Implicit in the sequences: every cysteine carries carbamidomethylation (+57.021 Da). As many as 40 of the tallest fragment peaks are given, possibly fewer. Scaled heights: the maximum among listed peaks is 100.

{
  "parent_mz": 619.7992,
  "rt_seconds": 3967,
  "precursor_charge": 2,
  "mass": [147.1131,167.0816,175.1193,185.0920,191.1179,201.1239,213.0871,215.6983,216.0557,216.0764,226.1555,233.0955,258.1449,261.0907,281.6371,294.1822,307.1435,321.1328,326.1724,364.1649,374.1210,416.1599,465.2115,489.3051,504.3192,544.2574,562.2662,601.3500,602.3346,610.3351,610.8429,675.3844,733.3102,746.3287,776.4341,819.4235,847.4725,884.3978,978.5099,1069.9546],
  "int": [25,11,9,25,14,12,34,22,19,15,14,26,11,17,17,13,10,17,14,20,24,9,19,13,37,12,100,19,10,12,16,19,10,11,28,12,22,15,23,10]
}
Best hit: EMMATWTLQK (very high, 99%)
Modified residues: none | Theoretical neutral mass: 1237.5835 Da | Precursor mass error: +0.3 ppm | Bond coverage: 6 of 9 | Protein match: Endoplasmic reticulum aminopeptidase 2 (ERAP2, A6QPT7) | Protein's organism: Bos taurus | Neutral mass: 1237.584 Da | Order not fixed by the main ion series: E1-M2, T7-Q9
Assigned peaks:
y1 147.1131
a2 233.0955
y2-NH3 258.1449
b2 261.0907
b3-H2O 374.1210
y4 489.3051
y5 675.3844
y6 776.4341
y7 847.4725
y8 978.5099

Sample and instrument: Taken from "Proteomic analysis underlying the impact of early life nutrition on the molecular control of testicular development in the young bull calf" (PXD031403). The sample analysed here came from Bos taurus. Sample conditions: material: testes parenchyma. The digestion used trypsin. Setup: Q Exactive, HCD.